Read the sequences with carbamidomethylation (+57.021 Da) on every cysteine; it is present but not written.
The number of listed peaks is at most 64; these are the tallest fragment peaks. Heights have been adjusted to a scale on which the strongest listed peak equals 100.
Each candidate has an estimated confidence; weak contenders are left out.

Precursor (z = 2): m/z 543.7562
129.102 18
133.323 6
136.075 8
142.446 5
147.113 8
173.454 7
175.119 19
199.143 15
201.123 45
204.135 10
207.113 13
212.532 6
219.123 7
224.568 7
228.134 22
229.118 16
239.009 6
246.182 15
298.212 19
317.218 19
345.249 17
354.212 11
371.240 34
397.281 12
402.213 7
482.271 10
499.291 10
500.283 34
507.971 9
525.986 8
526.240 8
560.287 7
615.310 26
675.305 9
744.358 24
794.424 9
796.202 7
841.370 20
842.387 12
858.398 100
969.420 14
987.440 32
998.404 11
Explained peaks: y1 = 175.119; y3 = 371.240; y4 = 500.283; y5 = 615.310; y6 = 744.358; y7 = 858.398; y8 = 987.440; b2 = 229.118; y3-NH3 = 354.212; y4-H2O = 482.271; y7-NH3 = 841.370; y8-H2O = 969.420; a2 = 201.123
Candidate sequences: {"VENEDEPVR": "99%"}
Modified residues: none; Chemical formula: C44H71N13O19; Bond coverage: 7 of 8; Species: Homo sapiens; Measured neutral mass: 1085.498 Da; Stretches of unproven order: P7-V8

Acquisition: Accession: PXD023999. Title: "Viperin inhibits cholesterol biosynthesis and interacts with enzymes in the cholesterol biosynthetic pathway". The sample under study is from Homo sapiens. Recorded for this sample: strain: HEK293T; material: cells; genotype: 3x-FLAG empty vector; treatment: anti-FLAG pull-down; extract: anti-FLAG immunoprecipitation. Enzyme: trypsin. Instrument = Orbitrap Fusion; fragmentation = HCD.